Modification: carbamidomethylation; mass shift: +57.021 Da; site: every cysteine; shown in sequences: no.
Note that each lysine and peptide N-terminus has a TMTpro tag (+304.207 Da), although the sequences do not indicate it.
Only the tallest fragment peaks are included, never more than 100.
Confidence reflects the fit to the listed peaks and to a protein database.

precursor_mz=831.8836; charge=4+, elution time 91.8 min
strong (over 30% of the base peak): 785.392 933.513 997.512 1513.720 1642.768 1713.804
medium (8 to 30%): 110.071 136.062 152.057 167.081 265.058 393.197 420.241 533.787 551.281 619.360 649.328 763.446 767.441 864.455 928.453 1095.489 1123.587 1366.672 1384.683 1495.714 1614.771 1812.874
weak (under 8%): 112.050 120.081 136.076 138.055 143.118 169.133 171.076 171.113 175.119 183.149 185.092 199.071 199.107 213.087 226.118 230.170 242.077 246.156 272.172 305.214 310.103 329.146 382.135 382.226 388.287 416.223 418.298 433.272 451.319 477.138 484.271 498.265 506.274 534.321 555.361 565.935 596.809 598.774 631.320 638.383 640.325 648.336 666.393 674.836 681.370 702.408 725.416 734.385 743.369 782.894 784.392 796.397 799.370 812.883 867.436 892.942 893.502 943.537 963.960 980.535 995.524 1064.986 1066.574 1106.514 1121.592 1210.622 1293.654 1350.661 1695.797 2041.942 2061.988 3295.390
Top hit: DMPHPLAGSSSEEAVGGDSTPS[+79.9663]PDLLM[+15.9949]AR - 0.99
Mods: phosphorylation on S22 and oxidation on M27; Share of listed intensity explained: 68%; Cleavages seen: 24 of 28; Protein match: Sorting nexin-30 (Snx30, A0A0G2JUF2); Position in protein: 19-47
Peaks accounted for:
mz,ion
110.07,immonium H
143.12,internal AV-CO
171.11,internal AV
175.12,y1
185.09,internal PD-CO
199.11,internal TP
213.09,internal PD
246.16,y2
265.06,internal PS[+79.9663]
305.21,whole tag
329.15,internal VGGD
416.22,y7++
420.24,b1
477.14,internal PS[+79.9663]PD
498.27,b6++
506.27,y4
533.79,b7++
551.28,b2
555.36,y5-CH4SO
596.81,b9-H2O++
598.77,y10++
619.36,y5
640.33,b10-H2O++
648.34,b3
649.33,b10++
734.39,y6
767.44,y7-CH4SO
785.39,b4
812.88,b13-H2O++
963.96,b17++
995.52,b6
997.51,y9-H3PO4
1064.99,b19++
1066.57,b7
1095.49,y9
1106.51,b20-H2O++
1123.59,b8
1210.62,b9
1366.67,b11-H2O
1384.68,b11
1495.71,b12-H2O
1513.72,b12
1614.77,a13
1642.77,b13
1695.80,b14-H2O
1713.80,b14
1812.87,b15
2041.94,b18

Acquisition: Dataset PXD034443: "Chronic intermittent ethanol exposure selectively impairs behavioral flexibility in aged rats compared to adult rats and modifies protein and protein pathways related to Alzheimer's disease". Sample from Rattus norvegicus. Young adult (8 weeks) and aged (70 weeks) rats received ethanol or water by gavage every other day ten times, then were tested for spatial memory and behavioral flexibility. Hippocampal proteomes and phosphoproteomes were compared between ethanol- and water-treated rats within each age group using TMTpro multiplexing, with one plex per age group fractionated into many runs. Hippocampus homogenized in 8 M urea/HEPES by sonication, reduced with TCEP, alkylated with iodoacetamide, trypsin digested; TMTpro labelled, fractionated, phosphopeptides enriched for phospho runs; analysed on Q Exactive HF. Digestion of the proteins employed trypsin. Spectra from Q Exactive HF.